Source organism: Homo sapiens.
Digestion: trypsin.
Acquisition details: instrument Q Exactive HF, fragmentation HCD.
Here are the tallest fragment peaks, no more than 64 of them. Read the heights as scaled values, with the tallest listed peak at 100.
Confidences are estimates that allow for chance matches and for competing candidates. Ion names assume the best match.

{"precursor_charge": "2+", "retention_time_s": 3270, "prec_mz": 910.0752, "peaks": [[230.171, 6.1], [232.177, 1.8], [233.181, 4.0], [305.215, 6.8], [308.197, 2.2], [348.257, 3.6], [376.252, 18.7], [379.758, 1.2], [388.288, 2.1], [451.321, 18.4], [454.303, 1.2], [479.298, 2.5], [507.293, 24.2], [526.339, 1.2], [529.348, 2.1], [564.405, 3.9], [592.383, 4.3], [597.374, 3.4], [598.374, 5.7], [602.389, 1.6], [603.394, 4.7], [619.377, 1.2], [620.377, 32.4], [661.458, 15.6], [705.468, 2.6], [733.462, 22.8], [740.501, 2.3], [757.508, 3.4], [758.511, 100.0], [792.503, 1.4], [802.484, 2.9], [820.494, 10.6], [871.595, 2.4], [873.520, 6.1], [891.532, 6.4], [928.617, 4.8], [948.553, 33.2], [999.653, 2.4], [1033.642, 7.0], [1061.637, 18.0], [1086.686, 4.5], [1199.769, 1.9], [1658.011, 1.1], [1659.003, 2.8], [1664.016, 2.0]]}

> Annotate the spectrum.
305.22,intact tag
308.20,LPP internal
348.26,a1
376.25,b1
451.32,y1
479.30,a2
507.29,b2
564.41,y2
592.38,a3
620.38,b3
661.46,y3
705.47,a4
733.46,b4
740.50,y4-H2O
758.51,y4
792.50,a5
802.48,b5-H2O
820.49,b5
871.60,y5
873.52,b6-H2O
891.53,b6
928.62,y6
948.55,b7
999.65,y7
1033.64,a8
1061.64,b8
1086.69,y8
1199.77,y9

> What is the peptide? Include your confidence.
[+304.2071]-AMLISAGLPPLK[+304.2071], probability 0.99

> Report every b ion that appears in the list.
b1, b2, b3, b4, b5, b6, b7 and b8.